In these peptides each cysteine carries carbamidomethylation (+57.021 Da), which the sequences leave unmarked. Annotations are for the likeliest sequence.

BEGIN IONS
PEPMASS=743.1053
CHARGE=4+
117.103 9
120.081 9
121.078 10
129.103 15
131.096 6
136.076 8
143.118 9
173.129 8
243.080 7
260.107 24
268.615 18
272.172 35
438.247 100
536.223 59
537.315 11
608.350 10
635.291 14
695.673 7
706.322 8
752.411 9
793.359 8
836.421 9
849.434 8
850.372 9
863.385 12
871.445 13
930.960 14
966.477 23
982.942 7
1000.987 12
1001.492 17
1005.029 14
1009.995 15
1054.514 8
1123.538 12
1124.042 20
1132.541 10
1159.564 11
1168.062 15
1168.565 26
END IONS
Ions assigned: no assignments
Best hit: unknown
Observed mass: 2968.392 Da

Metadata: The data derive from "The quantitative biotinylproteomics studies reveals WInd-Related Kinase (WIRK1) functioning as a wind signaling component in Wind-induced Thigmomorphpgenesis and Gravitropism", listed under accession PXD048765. Sample species: Arabidopsis thaliana. Sample conditions: material: aerial parts; treatment: wind 4 m/s for 5 min; genotype: MKK1-TurboID transgenic. Note that the instrument was Orbitrap Fusion Lumos.